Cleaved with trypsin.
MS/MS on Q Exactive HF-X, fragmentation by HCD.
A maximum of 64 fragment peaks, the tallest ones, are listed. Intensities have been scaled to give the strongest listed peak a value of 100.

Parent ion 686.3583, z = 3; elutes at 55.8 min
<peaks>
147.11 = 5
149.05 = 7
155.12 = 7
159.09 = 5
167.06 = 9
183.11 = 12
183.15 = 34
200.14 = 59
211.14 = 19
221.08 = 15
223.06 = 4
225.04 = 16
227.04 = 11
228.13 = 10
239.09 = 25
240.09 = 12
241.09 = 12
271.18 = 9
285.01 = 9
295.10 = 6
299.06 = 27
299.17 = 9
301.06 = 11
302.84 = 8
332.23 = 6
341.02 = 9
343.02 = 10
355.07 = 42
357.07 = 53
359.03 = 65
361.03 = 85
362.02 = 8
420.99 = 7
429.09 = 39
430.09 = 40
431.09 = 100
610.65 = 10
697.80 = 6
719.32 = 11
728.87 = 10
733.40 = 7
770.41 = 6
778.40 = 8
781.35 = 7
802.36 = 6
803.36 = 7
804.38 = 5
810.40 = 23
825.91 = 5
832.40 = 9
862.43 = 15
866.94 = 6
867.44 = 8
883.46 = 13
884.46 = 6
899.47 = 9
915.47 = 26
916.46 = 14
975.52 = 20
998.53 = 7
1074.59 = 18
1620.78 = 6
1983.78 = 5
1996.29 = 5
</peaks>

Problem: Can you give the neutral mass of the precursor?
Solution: 2056.053 Da; that is (m/z − 1.00728) times 3.

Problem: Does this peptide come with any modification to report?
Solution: Yes, namely oxidation on M12.

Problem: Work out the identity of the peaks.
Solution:
mz,ion
200.14,a2
915.47,y15(2+)
810.40,y13(2+)
883.46,y15-64(2+)
610.65,y15(3+)
728.87,y12(2+)
228.13,b2
899.47,y7
778.40,y13-64(2+)
867.44,y14(2+) isotope
998.53,y8
332.23,y3
866.94,y14(2+)
770.41,y6
147.11,y1

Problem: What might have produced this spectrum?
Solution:
* NLPIYSEEIVEM[+15.9949]YKGKK (confidence 0.99)